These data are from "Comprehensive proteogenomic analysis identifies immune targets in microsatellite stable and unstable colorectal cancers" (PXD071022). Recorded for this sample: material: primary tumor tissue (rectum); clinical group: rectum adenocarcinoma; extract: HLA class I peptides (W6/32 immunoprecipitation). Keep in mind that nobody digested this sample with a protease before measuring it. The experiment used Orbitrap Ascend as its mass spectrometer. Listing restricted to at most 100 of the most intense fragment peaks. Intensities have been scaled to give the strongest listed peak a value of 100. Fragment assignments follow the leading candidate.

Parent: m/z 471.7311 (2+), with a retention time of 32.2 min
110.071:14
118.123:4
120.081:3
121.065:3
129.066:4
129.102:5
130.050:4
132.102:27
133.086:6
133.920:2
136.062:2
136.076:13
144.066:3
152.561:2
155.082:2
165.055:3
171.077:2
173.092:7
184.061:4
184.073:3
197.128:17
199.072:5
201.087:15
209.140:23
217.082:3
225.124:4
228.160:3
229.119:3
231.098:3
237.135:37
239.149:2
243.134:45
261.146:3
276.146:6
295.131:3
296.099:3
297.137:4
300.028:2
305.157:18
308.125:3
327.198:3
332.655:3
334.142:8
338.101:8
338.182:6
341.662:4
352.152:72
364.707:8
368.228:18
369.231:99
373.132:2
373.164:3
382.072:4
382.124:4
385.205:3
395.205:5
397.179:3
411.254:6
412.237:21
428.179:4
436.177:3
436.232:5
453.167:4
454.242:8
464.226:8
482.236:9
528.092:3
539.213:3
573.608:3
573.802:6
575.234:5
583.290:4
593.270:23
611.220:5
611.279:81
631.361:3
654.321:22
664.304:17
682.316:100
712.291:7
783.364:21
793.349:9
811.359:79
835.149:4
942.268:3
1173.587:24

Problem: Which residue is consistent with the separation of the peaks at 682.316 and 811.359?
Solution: The difference is 129.043, which corresponds to glutamate (E), residue mass 129.043.

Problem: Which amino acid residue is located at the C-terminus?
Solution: Leucine or isoleucine (L/I)

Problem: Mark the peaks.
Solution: 682.316 -> b7; 611.279 -> b6; 811.359 -> b8; 243.134 -> y2-H2O; 237.135 -> b2; 132.102 -> y1; 209.140 -> a2; 593.270 -> b6-H2O; 654.321 -> a7; 783.364 -> a8; 664.304 -> b7-H2O; 201.087 -> internal EA; 110.071 -> immonium H; 793.349 -> b8-H2O; 482.236 -> b5; 464.226 -> b5-H2O; 454.242 -> a5; 173.092 -> internal EA-CO; 338.182 -> b3; 199.072 -> internal SE-H2O; 395.205 -> b4; 297.137 -> b6-H2O++; 341.662 -> b7++; 397.179 -> b8-H2O++; 261.146 -> y2; 217.082 -> internal SE; 332.655 -> b7-H2O++

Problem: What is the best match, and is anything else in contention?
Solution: HVTGSEAEL - 0.99

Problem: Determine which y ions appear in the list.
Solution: y1 and y2.

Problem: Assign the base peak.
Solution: m/z 682.316 is labelled b7, which refers to the first 7 residues (HVTGSEA), charge 1+.

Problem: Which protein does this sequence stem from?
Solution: Receptor tyrosine-protein kinase erbB-3 (ERBB3, P21860), residues 1100 to 1108.